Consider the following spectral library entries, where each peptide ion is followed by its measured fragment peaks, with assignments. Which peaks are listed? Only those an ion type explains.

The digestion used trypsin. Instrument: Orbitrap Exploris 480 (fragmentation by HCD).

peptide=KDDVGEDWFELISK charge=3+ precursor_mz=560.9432
120.081:100 (immonium F)
129.102:11 (y1-H2O)
130.086:4 (y1-NH3)
147.113:7 (y1)
159.092:48 (immonium W)
227.103:15 (b2-NH3)
234.145:9 (y2)
314.134:7 (b6-NH3++)
347.229:5 (y3)
390.202:3 (internal-FEL)
449.182:4 (internal-DWF)
460.312:5 (y4)
589.355:7 (y5)
736.423:10 (y6)
759.313:10 (b7)
Chance of being right: 99%

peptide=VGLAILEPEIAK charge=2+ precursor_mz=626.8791
129.102:12 (a2)
143.118:7 (internal-GL-CO)
147.113:9 (y1)
157.097:13 (b2)
157.133:16 (internal-LA-CO)
171.113:9 (internal-GL)
185.128:16 (internal-LA)
199.108:3 (internal-EP-CO)
199.181:5 (internal-IL-CO)
200.139:4 (y2-H2O)
215.139:3 (internal-LE-CO)
218.150:11 (y2)
227.103:20 (internal-EP)
227.176:5 (internal-IL)
242.150:26 (internal-GLA)
243.134:5 (internal-LE)
270.182:50 (b3)
298.213:7 (internal-LAI)
313.224:19 (y3-H2O)
331.234:12 (y3)
340.187:21 (internal-LEP)
341.218:40 (b4)
355.234:13 (internal-GLAI)
411.224:14 (internal-PEIA)
426.308:10 (a5)
427.255:4 (internal-AILE)
454.302:6 (b5)
469.229:6 (internal-LEPE)
539.318:4 (y5-H2O)
557.329:100 (y5)
668.360:19 (y6-H2O)
686.371:30 (y6)
799.455:79 (y7)
912.539:46 (y8)
983.576:41 (y9)
1153.685:11 (y11)
Chance of being right: 99%

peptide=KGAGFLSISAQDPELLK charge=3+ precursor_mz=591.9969
120.081:21 (b3-H2O++)
129.102:18 (y1-H2O)
130.086:6 (y1-NH3)
131.081:17 (internal-SA-CO)
147.113:10 (y1)
159.076:14 (internal-SA)
173.129:8 (internal-LS-CO)
183.113:9 (internal-LS-H2O)
186.087:7 (internal-GAG)
200.103:6 (internal-AQ)
201.124:7 (internal-LS)
227.103:12 (internal-PE)
244.093:7 (internal-QD)
260.197:11 (y2)
300.192:5 (y5++)
322.182:6 (b7-H2O++)
340.186:18 (internal-PEL)
342.129:8 (internal-DPE)
373.281:11 (y3)
412.728:9 (y7-H2O++)
422.238:6 (b9-H2O++)
455.213:7 (internal-DPEL)
461.251:17 (b5)
574.335:28 (b6)
599.376:100 (y5)
643.355:34 (b7-H2O)
661.367:63 (b7)
714.403:30 (y6)
756.441:8 (b8-H2O)
774.454:22 (b8)
825.436:21 (y7-NH3)
842.462:20 (y7)
843.465:29 (b9-H2O)
861.483:11 (b9)
913.496:18 (y8)
932.519:6 (b10)
1000.531:29 (y9)
Chance of being right: 99%

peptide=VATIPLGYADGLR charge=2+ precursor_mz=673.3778
136.076:11 (immonium Y)
143.118:7 (a2)
171.113:17 (b2)
173.092:6 (internal-AT)
175.119:9 (y1)
183.149:9 (internal-IP-CO)
187.144:10 (internal-TI-CO)
197.129:3 (internal-TI-H2O)
211.144:4 (internal-IP)
215.139:4 (internal-TI)
254.150:42 (b3-H2O)
268.166:4 (internal-PLG)
272.161:30 (b3)
286.140:6 (internal-DGL)
345.225:18 (y3)
357.250:5 (a4)
367.234:6 (b4-H2O)
385.244:3 (b4)
481.259:9 (y9++)
531.290:3 (y5)
694.351:3 (y6)
751.373:17 (y7)
864.458:8 (y8)
943.503:3 (y9-H2O)
944.488:4 (y9-NH3)
961.510:100 (y9)
1074.597:3 (y10)
1175.643:4 (y11)
Chance of being right: 99%

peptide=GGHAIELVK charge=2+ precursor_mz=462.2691
110.071:53 (immonium H)
129.102:100 (y1-H2O)
130.086:29 (y1-NH3)
147.113:43 (y1)
246.182:8 (y2)
252.110:4 (b3)
266.125:4 (internal-GHA)
314.171:8 (internal-AIE)
323.146:4 (b4)
359.265:4 (y3)
451.230:6 (internal-HAIE)
565.272:6 (b6)
672.430:3 (y6)
678.357:4 (b7)
Chance of being right: 99%